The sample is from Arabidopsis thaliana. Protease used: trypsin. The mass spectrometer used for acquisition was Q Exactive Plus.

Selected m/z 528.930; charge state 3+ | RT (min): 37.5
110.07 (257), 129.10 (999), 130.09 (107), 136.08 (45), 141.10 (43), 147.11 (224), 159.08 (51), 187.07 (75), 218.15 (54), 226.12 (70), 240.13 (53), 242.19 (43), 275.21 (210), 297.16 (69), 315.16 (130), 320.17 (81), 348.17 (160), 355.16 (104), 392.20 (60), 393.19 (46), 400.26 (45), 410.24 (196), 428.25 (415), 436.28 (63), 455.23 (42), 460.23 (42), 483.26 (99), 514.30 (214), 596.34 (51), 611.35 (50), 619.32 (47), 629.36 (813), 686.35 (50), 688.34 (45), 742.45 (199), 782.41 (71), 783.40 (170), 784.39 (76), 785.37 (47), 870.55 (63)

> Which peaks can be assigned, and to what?
147.11 (y1) | 218.15 (y2) | 514.30 (y5) | 315.16 (y6²⁺) | 686.35 (y7) | 783.40 (y8) | 392.20 (y8²⁺) | 619.32 (y12²⁺) | 348.17 (b3) | 688.34 (b6) | 129.10 (y1-H2O) | 130.09 (y1-NH3) | 785.37 (b7-NH3) | 393.19 (b7-NH3²⁺) | 320.17 (a3) | 297.16 (PQA internal) | 455.23 (PDKN internal) | 110.07 (immonium H)

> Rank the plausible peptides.
[Gln->pyro-Glu]-QVHPDKNPGDPQAAK (99%)

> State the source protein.
(thale cress) hypothetical protein (At4g39150, A0A384LIF6), residues 32 to 46.

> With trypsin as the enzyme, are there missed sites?
1 missed: after K6.